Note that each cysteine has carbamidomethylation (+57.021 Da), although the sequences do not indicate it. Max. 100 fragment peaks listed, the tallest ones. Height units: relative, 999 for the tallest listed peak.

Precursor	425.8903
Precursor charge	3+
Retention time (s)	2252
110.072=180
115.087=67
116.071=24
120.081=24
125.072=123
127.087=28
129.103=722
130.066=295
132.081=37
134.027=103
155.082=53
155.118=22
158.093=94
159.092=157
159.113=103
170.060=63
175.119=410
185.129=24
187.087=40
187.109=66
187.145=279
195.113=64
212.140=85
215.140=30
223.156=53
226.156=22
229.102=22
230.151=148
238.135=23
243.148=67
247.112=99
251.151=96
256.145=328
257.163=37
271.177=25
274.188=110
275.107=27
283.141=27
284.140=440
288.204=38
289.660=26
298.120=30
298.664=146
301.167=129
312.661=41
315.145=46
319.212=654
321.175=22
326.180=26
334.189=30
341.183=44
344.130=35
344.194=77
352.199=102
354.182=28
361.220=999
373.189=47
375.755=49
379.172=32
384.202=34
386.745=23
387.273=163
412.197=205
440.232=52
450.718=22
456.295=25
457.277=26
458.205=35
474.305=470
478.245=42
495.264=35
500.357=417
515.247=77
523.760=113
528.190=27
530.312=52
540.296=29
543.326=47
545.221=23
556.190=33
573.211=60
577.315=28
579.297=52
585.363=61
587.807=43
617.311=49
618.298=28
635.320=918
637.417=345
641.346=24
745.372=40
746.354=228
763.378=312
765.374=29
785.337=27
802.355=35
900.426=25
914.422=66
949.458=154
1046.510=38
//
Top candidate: TKPWQ(+0.98)CLSVR (very strong)
Calculated mass: 1274.6441 Da
Bonds covered: 8 of 9
Precursor neutral mass: 1274.649 Da
Labelled peaks: 158.09 = y_1-NH3; 159.09 = immonium W; 175.12 = y_1; 212.14 = b_2-H2O; 230.15 = b_2; 257.16 = y_2-NH3; 274.19 = y_2; 312.66 = b_5-H2O++; 344.19 = y_3-NH3; 361.22 = y_3; 373.19 = y_6-H2O++; 456.30 = y_4-H2O; 457.28 = y_4-NH3; 474.31 = y_4; 515.25 = y_8-NH3++; 523.76 = y_8++; 573.21 = internal-PWQ(+0.98)C; 579.30 = y_9-NH3++; 587.81 = y_9++; 617.31 = y_5-NH3; 745.37 = y_6-H2O; 746.35 = y_6-NH3; 763.38 = y_6; 785.34 = b_6-NH3; 802.36 = b_6; 949.46 = y_7; 1046.51 = y_8

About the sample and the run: The sample under study is from Homo sapiens. Digested with trypsin. Fragmentation type: HCD.